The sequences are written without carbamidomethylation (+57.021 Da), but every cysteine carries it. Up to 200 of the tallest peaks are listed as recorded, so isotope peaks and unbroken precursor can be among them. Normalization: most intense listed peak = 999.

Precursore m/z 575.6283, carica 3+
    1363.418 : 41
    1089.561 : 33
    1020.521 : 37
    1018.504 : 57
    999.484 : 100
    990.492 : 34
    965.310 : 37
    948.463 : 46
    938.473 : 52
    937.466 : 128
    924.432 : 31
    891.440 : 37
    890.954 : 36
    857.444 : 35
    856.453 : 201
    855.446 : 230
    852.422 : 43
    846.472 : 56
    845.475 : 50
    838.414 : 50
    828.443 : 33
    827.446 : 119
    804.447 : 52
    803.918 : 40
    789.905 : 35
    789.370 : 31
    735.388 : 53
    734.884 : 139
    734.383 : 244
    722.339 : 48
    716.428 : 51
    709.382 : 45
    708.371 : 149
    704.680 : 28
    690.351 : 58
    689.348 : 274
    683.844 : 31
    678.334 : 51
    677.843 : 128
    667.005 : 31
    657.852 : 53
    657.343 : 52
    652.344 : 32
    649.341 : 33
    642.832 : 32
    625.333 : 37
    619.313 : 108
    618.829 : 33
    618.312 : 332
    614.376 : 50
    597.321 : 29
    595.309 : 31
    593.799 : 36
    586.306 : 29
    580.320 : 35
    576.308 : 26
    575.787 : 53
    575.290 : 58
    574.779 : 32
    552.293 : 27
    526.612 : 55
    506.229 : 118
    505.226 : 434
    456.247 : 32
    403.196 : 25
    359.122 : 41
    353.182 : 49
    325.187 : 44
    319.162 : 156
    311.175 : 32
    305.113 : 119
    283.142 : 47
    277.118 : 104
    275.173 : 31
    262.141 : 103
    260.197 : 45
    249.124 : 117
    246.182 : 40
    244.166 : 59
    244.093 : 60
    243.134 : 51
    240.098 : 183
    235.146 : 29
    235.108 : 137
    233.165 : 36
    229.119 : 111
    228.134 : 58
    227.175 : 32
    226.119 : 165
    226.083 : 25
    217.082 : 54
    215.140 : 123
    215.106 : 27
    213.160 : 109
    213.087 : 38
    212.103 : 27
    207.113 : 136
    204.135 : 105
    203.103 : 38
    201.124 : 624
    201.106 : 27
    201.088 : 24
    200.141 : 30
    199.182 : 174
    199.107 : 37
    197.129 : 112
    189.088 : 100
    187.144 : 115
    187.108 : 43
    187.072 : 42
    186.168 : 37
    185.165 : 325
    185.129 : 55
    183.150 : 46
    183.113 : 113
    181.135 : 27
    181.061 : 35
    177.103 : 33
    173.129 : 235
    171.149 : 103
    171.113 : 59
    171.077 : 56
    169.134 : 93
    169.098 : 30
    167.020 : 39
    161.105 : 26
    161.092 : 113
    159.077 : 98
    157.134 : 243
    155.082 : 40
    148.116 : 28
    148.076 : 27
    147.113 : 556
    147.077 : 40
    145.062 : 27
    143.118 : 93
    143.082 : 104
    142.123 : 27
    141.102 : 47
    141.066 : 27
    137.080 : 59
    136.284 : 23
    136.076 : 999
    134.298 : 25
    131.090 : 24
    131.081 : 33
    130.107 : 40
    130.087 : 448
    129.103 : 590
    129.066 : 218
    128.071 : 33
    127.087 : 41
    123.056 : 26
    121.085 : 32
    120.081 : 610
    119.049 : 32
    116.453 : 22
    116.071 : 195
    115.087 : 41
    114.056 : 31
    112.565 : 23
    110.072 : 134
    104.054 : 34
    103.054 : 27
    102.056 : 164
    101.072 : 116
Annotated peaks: y1 at 147.113 | y2 at 262.141 | y3 at 319.162 | y5 at 505.226 | y6 at 618.312 | y7 at 689.348 | y9 at 999.484 | y13^2 at 677.843 | y14^2 at 734.383 | y1-18 at 129.103 | y1-17 at 130.087 | y15-17^2 at 789.905 | b2-18 at 240.098 | b3-18 at 353.182 | b5-18 at 580.320 | b6-17 at 652.344 | b8-18 at 855.446 | b9-18 at 1018.504 | a1 at 102.056 | internal AG at 129.066 | internal LG-28 at 143.118 | internal LA-28 at 157.134 | internal GE-28 at 159.077 | internal LG at 171.113 | internal LA at 185.129 | internal GE at 187.072 | internal YA-28 at 207.113 | internal GEG-18 at 226.083 | internal YA at 235.108 | internal GEG at 244.093 | internal GEGD at 359.122 | imm. Q at 101.072 | imm. F at 120.081 | imm. Y at 136.076 | imm. F iso1 at 121.085 | y1-18 iso1 at 130.107 | y1-17 iso1 at 131.090 | imm. Y iso1 at 137.080 | y1 iso1 at 148.116 | y5 iso1 at 506.229 | y6 iso1 at 619.313 | y7 iso1 at 690.351 | y14^2 iso1 at 734.884 | y14^2 iso2 at 735.388 | b8-18 iso1 at 856.453
Matches: {"EQLARAGFYALGEGDK": 0.99}
Mods: none | Chemical formula: C76H117N21O25 | Error: +5.9 ppm | Share of listed intensity explained: 51% | Cleavages seen: 9 of 15 | Source protein: E3 ubiquitin-protein ligase XIAP (XIAP, P98170) | Taxon: Homo sapiens | Neutral mass: 1723.863 Da

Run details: Sampled organism(s): Homo sapiens. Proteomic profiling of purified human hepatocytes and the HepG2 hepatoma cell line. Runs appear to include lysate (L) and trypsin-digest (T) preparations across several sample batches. Conditions of this sample: method: Q Exactive, LC-MS/MS. Digestion of the proteins employed trypsin. The data were collected using HCD fragmentation.